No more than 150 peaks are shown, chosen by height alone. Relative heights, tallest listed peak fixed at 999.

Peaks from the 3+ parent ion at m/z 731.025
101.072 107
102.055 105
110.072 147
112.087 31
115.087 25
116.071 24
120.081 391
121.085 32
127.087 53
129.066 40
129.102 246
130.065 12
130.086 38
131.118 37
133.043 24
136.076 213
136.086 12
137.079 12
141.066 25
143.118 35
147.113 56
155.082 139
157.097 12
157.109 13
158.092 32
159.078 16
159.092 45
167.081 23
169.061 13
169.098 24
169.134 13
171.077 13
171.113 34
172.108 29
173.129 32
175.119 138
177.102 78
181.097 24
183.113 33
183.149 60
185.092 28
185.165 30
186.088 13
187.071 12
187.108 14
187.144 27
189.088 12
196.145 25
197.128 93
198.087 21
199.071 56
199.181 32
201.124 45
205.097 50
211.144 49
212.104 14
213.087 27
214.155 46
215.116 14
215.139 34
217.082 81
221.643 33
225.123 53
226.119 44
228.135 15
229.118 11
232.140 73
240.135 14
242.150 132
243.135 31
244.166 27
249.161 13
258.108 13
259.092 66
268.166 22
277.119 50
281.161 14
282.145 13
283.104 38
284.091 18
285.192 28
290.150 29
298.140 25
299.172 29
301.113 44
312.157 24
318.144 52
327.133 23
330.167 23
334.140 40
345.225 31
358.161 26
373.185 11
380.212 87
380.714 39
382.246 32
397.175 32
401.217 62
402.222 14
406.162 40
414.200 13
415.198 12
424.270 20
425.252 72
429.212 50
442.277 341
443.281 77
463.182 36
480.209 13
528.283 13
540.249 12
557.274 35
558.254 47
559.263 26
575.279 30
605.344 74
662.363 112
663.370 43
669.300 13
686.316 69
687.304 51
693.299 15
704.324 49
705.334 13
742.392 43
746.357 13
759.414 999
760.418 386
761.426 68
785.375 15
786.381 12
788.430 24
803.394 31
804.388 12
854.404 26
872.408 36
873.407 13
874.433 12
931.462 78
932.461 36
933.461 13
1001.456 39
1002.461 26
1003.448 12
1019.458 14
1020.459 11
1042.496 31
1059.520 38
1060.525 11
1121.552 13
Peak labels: 175.119 -> y1 +R; 232.140 -> y2 +G; 345.225 -> y3 +L; 442.277 -> y4 +P; 221.643 -> y4²⁺; 605.344 -> y5 +Y; 662.363 -> y6 +G; 759.414 -> y7 +P; 380.212 -> y7²⁺; 931.462 -> y9 +GD; 1059.520 -> y10 +Q; 242.150 -> b2 +QL; 299.172 -> b3 +G; 575.279 -> b5 +FE; 704.324 -> b6 +E; 803.394 -> b7 +V; 157.109 -> y1-H2O; 158.092 -> y1-NH3; 215.116 -> y2-NH3; 424.270 -> y4-H2O; 425.252 -> y4-NH3; 742.392 -> y7-NH3; 1042.496 -> y10-NH3; 225.123 -> b2-NH3; 281.161 -> b3-H2O; 282.145 -> b3-NH3; 429.212 -> b4-NH3; 557.274 -> b5-H2O; 558.254 -> b5-NH3; 686.316 -> b6-H2O; 687.304 -> b6-NH3; 785.375 -> b7-H2O; 872.408 -> b8-H2O; 1001.456 -> b9-H2O; 101.072 -> a1; 214.155 -> a2; 127.087 -> PG-CO internal; 143.118 -> LG-CO internal; 155.082 -> PG internal; 169.098 -> VS-H2O internal; 171.113 -> LG internal; 177.102 -> GF-CO internal; 183.149 -> PL-CO internal; 185.092 -> DP-CO internal; 186.088 -> QG internal; 187.108 -> VS internal; 189.088 -> SE-CO internal; 199.071 -> SE-H2O internal; 201.124 -> EV-CO internal; 205.097 -> GF internal; 211.144 -> PL internal; 213.087 -> DP internal; 215.139 -> EL-CO internal; 217.082 -> SE internal; 229.118 -> EV internal; 243.135 -> EL internal; 259.092 -> EE internal; 268.166 -> PLG internal; 277.119 -> FE internal; 301.113 -> QGD internal; 312.157 -> SEL-H2O internal; 318.144 -> PGY internal; 327.133 -> GDPG internal; 330.167 -> SEL internal; 334.140 -> GFE internal; 358.161 -> EEV internal; 406.162 -> FEE internal; 414.200 -> LQGD internal; 415.198 -> PGYP internal; 463.182 -> GFEE internal; 528.283 -> PGYPL internal; 102.055 -> imm E; 112.087 -> imm R-NH3; 120.081 -> imm F; 136.076 -> imm Y; 121.085 -> imm F+i; 137.079 -> imm Y+i; 380.714 -> y7²⁺+i; 443.281 -> y4+i; 663.370 -> y6+i; 705.334 -> b6+i; 760.418 -> y7+i; 761.426 -> y7+2i; 786.381 -> b7-H2O+i; 873.407 -> b8-H2O+i; 932.461 -> y9+i; 933.461 -> y9+2i; 1002.461 -> b9-H2O+i; 1060.525 -> y10+i
Match: QLGFEEVSELQGDPGYPLGR - very strong
Mods: none
Formula: C97H147N25O33
Explained intensity: 77%
Bond coverage: 14 of 19
Protein match: Integrin alpha-L (ITGAL, P20701)
Taxon: Homo sapiens
Observed mass: 2190.053 Da

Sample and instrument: Material from Homo sapiens was analysed. Conditions of this sample: material: peripheral blood mononuclear cells; treatment: inflammatory stimulation; extract: cytoplasmic protein fraction; method: Q Exactive, shotgun LC-MS/MS. Cleavage enzyme: trypsin. For these spectra the fragmentation method was HCD.